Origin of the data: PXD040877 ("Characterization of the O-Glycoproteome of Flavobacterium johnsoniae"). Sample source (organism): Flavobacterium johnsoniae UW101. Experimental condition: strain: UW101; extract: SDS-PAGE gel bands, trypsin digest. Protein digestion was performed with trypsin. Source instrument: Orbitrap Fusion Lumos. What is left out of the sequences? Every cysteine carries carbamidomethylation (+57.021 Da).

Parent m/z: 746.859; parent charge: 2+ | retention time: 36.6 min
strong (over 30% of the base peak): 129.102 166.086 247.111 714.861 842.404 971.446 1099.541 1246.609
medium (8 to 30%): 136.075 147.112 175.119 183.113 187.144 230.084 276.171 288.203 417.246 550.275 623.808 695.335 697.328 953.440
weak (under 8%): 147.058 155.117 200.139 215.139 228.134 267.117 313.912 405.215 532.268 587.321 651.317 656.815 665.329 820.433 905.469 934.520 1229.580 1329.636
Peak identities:
175.119,y1 +R
288.203,y2 +L
417.246,y3 +E
532.268,y4 +D
695.335,y5 +Y
842.404,y6 +F
971.446,y7 +E
1099.541,y8 +K
550.275,y8²⁺
1246.609,y9 +F
623.808,y9²⁺
697.328,y10²⁺ +M[+15.9949]
247.111,b2 +VM[+15.9949]
651.317,b5 +FKE
953.440,y7-H2O
1229.580,y9-NH3
665.329,y10-CH4SO²⁺
183.113,b2-CH4SO
587.321,b5-CH4SO
714.861,p-CH4SO²⁺
276.171,FK internal
405.215,FKE internal
136.075,Y immonium
First choice: VM[+15.9949]FKEFYDELR
Estimated confidence: 99%
Modified residues: oxidation on M2; Theoretical neutral mass: 1491.7068 Da; Matched intensity: 77%; From protein: Endonuclease/exonuclease/phosphatase (Fjoh_0074, A5FNW0); Protein positions: 844-854; Measured neutral mass: 1491.703 Da; Order not shown by the fragments: none